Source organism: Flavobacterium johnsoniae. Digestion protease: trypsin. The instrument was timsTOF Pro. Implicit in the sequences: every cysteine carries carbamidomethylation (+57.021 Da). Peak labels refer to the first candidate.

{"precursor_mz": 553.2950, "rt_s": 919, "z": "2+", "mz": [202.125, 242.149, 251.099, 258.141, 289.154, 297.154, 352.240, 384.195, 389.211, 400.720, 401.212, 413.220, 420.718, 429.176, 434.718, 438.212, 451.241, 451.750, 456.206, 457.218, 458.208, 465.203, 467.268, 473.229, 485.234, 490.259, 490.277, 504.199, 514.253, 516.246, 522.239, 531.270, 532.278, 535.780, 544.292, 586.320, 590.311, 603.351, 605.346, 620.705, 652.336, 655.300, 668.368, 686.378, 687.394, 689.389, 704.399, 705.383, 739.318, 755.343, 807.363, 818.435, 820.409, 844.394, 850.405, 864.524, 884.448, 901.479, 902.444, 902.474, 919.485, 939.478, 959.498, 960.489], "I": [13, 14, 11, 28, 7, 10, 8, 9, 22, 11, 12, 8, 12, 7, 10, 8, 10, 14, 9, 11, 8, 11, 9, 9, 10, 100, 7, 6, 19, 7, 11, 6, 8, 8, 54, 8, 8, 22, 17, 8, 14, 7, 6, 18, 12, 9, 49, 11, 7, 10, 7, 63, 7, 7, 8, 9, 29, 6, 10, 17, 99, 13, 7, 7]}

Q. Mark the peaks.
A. [(389.211, "y3"), (490.259, "y4"), (603.351, "y5"), (704.399, "y6"), (818.435, "y7"), (919.485, "y8"), (959.498, "b9"), (258.141, "y2-NH3"), (473.229, "y4-NH3"), (586.320, "y5-NH3"), (686.378, "y6-H2O"), (400.720, "y7-H2O^2"), (401.212, "y7-NH3^2"), (901.479, "y8-H2O"), (902.444, "y8-NH3"), (451.241, "y8-H2O^2"), (485.234, "b5-H2O"), (544.292, "precursor-H2O^2")]

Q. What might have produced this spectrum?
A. {"SVTNTLTNQK": "99%"}

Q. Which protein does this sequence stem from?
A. TonB-linked outer membrane protein, SusC/RagA family (SAMN05444388_10228, A0A1M5IBV6), residues 527 to 536.

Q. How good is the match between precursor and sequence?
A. The deviation from the calculated m/z of 553.2960 is -1.9 ppm.